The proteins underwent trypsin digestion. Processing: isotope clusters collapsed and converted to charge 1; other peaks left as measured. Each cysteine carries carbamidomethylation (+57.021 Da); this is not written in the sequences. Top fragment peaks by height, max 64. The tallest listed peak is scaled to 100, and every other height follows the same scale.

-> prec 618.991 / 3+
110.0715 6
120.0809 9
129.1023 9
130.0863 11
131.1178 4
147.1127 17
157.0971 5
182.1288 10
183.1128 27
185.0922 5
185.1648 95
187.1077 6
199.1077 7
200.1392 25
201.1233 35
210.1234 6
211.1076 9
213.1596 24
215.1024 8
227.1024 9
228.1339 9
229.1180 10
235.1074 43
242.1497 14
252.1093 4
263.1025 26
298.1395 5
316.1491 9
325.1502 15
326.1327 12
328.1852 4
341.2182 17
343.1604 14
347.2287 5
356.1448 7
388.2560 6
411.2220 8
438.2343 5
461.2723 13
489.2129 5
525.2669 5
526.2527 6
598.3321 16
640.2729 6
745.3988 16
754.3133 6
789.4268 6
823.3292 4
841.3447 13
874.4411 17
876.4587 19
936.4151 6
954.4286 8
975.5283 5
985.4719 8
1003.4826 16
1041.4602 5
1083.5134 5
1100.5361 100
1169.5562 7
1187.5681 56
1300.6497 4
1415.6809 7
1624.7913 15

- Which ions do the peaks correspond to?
  110.0715 (immonium H) | 120.0809 (immonium F) | 129.1023 (y1-H2O) | 130.0863 (y1-NH3) | 147.1127 (y1) | 157.0971 (internal SP-CO) | 183.1128 (internal IS-H2O) | 185.0922 (internal SP) | 185.1648 (a2) | 187.1077 (internal VD-CO) | 199.1077 (internal PE-CO) | 200.1392 (internal QV-CO) | 201.1233 (internal IS) | 213.1596 (b2) | 215.1024 (internal VD) | 227.1024 (internal PE) | 228.1339 (internal QV) | 229.1180 (internal DI) | 242.1497 (internal IQ) | 252.1093 (internal HN) | 298.1395 (internal DIS-H2O) | 316.1491 (internal DIS) | 328.1852 (internal VDI) | 341.2182 (b3) | 343.1604 (internal QVD) | 347.2287 (y3) | 356.1448 (internal PEE) | 461.2723 (y4) | 598.3321 (y5) | 640.2729 (internal PEEFH) | 745.3988 (y6) | 754.3133 (internal PEEFHN) | 874.4411 (y7) | 985.4719 (y8-H2O) | 1003.4826 (y8) | 1083.5134 (y9-NH3) | 1100.5361 (y9) | 1169.5562 (y10-H2O) | 1187.5681 (y10) | 1300.6497 (y11) | 1415.6809 (y12) | 1624.7913 (y14-H2O)

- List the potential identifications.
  {"VIQVDISPEEFHNSIK": 0.99}